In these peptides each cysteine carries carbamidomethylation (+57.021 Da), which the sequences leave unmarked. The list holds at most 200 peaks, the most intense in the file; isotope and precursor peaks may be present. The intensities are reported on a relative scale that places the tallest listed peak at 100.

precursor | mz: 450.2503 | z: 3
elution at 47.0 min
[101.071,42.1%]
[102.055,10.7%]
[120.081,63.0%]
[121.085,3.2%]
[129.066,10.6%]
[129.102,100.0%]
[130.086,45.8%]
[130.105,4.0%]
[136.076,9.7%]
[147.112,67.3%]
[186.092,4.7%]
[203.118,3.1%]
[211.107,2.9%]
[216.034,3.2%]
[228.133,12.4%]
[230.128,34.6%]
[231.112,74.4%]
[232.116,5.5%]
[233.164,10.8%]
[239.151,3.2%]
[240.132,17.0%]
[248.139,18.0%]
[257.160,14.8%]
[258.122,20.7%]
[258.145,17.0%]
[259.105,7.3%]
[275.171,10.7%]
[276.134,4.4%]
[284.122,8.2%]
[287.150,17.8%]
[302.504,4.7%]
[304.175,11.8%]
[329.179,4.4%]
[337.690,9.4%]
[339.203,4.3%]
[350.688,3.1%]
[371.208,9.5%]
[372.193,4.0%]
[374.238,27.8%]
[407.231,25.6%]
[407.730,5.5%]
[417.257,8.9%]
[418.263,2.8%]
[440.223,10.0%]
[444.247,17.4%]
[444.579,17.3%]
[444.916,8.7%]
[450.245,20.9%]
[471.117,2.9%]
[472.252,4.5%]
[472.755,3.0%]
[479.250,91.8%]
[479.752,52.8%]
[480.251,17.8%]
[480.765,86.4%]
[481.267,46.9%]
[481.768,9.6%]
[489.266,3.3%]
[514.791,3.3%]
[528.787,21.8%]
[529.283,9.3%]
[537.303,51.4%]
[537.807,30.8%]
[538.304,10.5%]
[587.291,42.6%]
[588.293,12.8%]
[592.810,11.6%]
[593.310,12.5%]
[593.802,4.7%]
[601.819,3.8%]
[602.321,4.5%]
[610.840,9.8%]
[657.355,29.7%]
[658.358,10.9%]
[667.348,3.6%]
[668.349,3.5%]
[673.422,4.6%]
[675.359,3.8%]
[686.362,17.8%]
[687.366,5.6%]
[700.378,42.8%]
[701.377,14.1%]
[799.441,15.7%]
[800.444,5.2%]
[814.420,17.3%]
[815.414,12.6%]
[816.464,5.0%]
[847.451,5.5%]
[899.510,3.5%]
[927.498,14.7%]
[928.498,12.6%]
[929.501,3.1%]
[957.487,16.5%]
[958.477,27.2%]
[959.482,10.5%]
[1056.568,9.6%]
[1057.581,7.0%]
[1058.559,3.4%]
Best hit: QFLFRPADVQK (prob. 99%)
Precursor mass error: -0.6 ppm
Matched intensity: 70%
Taxon: Nasonia vitripennis
Neutral mass: 1347.729 Da
Order not shown by the fragments: P6-A7
Annotation: [(101.07, "a1"), (120.08, "imm. F"), (121.09, "imm. F M+1"), (129.10, "y1-H2O"), (130.09, "y1-NH3"), (130.11, "y1-H2O M+1"), (147.11, "y1"), (228.13, "internal VQ"), (248.14, "a2"), (257.16, "y2-H2O"), (258.12, "b2-H2O"), (258.15, "y2-NH3"), (259.11, "b2-NH3"), (275.17, "y2"), (276.13, "b2"), (284.12, "internal PAD"), (304.18, "internal FR"), (329.18, "y6²⁺"), (337.69, "b5-H2O²⁺"), (371.21, "b3-H2O"), (372.19, "b3-NH3"), (374.24, "y3"), (407.23, "y7²⁺"), (407.73, "y7²⁺ M+1"), (417.26, "internal LFR"), (418.26, "internal LFR M+1"), (440.22, "internal RPAD"), (444.25, "precursor-H2O³⁺"), (444.58, "precursor-H2O³⁺ M+1"), (444.92, "precursor-H2O³⁺ M+2"), (472.25, "y8-NH3²⁺"), (472.76, "y8-NH3²⁺ M+1"), (479.25, "b8-H2O²⁺"), (479.75, "b8-H2O²⁺ M+1"), (480.25, "b8-H2O²⁺ M+2"), (480.77, "y8²⁺"), (481.27, "y8²⁺ M+1"), (481.77, "y8²⁺ M+2"), (489.27, "y4"), (528.79, "b9-H2O²⁺"), (537.30, "y9²⁺"), (537.81, "y9²⁺ M+1"), (538.30, "y9²⁺ M+2"), (592.81, "b10-H2O²⁺"), (593.31, "b10-NH3²⁺"), (601.82, "b10²⁺"), (602.32, "b10²⁺ M+1"), (610.84, "y10²⁺"), (657.36, "y6"), (658.36, "y6 M+1"), (675.36, "b5-NH3"), (957.49, "b8-H2O"), (958.48, "b8-NH3"), (959.48, "b8-NH3 M+1"), (1056.57, "b9-H2O")]

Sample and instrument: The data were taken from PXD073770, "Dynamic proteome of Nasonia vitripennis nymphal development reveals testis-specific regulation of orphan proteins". The sample was sourced from Nasonia vitripennis. For digestion, trypsin was used. Mass spectrometer: Q Exactive HF.